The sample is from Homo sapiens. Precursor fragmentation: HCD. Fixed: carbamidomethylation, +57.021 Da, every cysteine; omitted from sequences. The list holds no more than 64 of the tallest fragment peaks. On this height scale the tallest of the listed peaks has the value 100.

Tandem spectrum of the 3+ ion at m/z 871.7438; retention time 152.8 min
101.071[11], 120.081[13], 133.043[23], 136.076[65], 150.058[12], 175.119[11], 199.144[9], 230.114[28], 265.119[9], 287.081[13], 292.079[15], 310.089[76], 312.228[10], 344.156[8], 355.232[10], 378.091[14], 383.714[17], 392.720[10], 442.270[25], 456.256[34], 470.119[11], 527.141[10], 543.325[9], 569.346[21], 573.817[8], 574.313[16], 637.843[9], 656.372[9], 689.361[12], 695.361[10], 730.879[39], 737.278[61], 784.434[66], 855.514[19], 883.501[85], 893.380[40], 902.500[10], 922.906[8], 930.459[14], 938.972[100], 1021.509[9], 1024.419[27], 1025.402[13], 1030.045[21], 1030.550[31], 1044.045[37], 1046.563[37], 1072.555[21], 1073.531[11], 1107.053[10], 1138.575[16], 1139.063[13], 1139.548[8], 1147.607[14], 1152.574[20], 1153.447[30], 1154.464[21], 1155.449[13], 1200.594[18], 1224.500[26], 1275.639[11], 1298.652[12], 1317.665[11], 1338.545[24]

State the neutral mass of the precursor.
2612.210 Da, where the mass equals 3 times (m/z − 1.00728).

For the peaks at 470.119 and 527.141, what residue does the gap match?
That is a gap of 57.022, so it matches glycine (G) (residue mass 57.021).

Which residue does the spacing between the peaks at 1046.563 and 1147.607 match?
The distance between the peaks is 101.044, which fits the residue mass of threonine (T), 101.048.

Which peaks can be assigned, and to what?
  150.06 y1
  310.09 y2
  470.12 y3
  527.14 y4
  737.28 y6
  893.38 y7
  1024.42 y8
  1224.50 y10
  1338.55 y11
  456.26 b4
  569.35 b5
  656.37 b6
  784.43 b7
  392.72 b7(2+)
  883.50 b8
  1046.56 b9
  1147.61 b10
  574.31 b10(2+)
  695.36 b12(2+)
  730.88 b13(2+)
  938.97 b16(2+)
  1044.05 b18(2+)
  1072.56 b19(2+)
  1152.57 b20(2+)
  292.08 y2-18
  383.71 b7-18(2+)
  930.46 b16-17(2+)
  230.11 internal TQ
  265.12 internal YT
  344.16 internal TQN
  378.09 internal GCC
  101.07 Imm-Q
  133.04 Imm-C(cam)
  136.08 Imm-Y

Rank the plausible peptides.
RIADISQVYTQNAEMRPLGCCM
Match confidence: firm, 99%

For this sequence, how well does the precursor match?
Theory gives m/z 871.7395; the error is then +4.9 ppm.

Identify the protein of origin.
Proteasome subunit alpha type-6 (PSMA6, P60900), residues 117 to 138.